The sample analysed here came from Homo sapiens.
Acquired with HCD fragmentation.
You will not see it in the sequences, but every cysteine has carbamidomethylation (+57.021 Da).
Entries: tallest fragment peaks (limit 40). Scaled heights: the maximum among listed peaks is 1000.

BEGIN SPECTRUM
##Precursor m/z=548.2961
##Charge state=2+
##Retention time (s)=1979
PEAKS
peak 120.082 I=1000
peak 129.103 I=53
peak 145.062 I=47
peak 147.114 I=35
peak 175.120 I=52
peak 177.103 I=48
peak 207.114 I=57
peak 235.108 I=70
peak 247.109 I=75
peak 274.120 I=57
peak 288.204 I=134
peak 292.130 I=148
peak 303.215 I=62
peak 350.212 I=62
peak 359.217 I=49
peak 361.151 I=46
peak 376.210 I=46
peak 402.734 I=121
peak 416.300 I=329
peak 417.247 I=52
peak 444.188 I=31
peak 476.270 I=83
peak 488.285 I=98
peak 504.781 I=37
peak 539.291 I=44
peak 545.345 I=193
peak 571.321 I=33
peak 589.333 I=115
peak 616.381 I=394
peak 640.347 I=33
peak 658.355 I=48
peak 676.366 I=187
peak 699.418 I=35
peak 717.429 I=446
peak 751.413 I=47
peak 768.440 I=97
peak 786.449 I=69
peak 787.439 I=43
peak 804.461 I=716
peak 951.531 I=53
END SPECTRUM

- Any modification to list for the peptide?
  No, none to report.

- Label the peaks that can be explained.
  147.11: y1+, 303.22: y2+, 416.30: y3+, 545.35: y4+, 616.38: y5+, 717.43: y6+, 359.22: y6++, 804.46: y7+, 402.73: y7++, 951.53: y8+, 476.27: y8++, 504.78: y9++, 145.06: b2+, 292.13: b3+, 129.10: y1-H2O+, 699.42: y6-H2O+, 350.21: y6-H2O++, 786.45: y7-H2O+, 787.44: y7-NH3+, 274.12: b3-H2O+, 361.15: b4-H2O+, 539.29: precursor-H2O++, 207.11: int FS-CO, 235.11: int FS, 120.08: imm(F)

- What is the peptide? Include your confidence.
  SGFSTAEIRK
Confidence in the match: 0.99

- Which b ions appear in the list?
  b2 and b3.

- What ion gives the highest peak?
  At m/z 120.082 the ion is imm(F), which denotes the immonium ion of phenylalanine.

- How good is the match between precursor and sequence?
  The mass error is +5.1 ppm, as the calculated m/z is 548.2933.

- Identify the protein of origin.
  Intraflagellar transport protein 81 homolog (IFT81, Q8WYA0), residues 164 to 173.